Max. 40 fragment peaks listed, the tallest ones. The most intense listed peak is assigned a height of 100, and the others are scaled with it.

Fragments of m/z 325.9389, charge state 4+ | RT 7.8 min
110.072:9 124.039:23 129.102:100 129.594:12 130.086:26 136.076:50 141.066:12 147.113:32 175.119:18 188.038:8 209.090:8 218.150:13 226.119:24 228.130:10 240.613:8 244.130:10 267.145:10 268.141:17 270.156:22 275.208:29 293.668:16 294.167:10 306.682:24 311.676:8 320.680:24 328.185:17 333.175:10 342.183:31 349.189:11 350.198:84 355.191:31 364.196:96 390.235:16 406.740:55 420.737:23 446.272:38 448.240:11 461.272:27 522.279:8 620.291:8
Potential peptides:
1) RRPETSLADKK, 0.99
Modifications: none
Calculated mass: 1299.7259 Da
Intensity explained: 46%
Cleavages seen: 7 of 10
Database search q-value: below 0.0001
Protein match: SHSP domain-containing protein (MEDL_36713, A0A8S3SYN5)
Protein positions: 53-63
Protein's organism: Mytilus edulis
Observed mass: 1299.726 Da
Stretches of unproven order: R1-E4
Labelled peaks:
129.102 → y1-H2O
129.594 → y2-NH3++
130.086 → y1-NH3
147.113 → y1
270.156 → b4++
275.208 → y2
311.676 → b5-H2O++
320.680 → b5++
355.191 → b6-H2O++
364.196 → b6++
390.235 → y3
420.737 → b7++
461.272 → y4
522.279 → b4-NH3

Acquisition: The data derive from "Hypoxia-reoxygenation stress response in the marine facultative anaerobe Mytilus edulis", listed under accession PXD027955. The origin of the sample is Mytilus edulis. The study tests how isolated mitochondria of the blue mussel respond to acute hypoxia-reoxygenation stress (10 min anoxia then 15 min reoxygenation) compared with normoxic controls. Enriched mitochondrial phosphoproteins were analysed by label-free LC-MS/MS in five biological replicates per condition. Sample details: material: digestive gland mitochondria; extract: phosphoprotein enrichment; treatment: normoxic control. The digest was prepared with trypsin. What were the spectra measured on? Q Exactive.